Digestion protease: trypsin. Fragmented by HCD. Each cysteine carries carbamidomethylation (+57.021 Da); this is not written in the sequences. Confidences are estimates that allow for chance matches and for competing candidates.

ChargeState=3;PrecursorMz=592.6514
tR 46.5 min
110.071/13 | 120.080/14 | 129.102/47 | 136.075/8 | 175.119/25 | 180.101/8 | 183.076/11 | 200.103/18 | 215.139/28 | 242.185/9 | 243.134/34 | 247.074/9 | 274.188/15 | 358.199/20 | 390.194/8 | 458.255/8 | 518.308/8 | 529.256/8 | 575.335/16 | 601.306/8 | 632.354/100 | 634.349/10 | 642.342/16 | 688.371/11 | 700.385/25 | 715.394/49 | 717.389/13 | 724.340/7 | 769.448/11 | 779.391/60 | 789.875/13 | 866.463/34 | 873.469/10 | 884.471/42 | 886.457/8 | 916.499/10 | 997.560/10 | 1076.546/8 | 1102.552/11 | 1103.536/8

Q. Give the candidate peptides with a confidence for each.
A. {"LEIKTDPSIM[Oxidation]GGMIVR": "99%"}

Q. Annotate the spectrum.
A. y1 175.119, a2 215.139, internal IK 242.185, b2 243.134, y2 274.188, y7-CH4SO²⁺ 358.199, y7²⁺ 390.194, y4 518.308, y5 575.335, b11²⁺ 601.306, y6 632.354, b6 700.385, y7-CH4SO 715.394, y7 779.391, b8-H2O 866.463, b8 884.471, b9 997.560, y10 1076.546

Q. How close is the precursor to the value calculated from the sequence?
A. Calculation gives m/z 592.6513, hence an error of +0.1 ppm.